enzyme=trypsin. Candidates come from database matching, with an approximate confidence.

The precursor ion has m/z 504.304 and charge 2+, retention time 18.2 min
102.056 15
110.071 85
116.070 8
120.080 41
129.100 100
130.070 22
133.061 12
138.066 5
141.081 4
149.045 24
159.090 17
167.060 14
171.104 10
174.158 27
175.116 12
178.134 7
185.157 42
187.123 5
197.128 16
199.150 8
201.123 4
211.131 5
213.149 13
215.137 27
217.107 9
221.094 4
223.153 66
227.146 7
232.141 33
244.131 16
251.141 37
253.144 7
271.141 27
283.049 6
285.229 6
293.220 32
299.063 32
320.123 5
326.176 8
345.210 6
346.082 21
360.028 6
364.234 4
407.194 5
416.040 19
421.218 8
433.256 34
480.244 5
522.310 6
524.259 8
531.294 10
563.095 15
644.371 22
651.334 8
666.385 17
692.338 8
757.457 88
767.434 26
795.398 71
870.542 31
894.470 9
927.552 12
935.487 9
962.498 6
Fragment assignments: 175.116 = y1, 232.141 = y2, 531.294 = y5, 644.371 = y6, 757.457 = y7, 870.542 = y8, 364.234 = b3, 223.153 = a2, 110.071 = immonium H
Match: HIILLADGR (0.99)
Modifications: none
Calculated mass: 1006.5924 Da
Explained intensity: 28%
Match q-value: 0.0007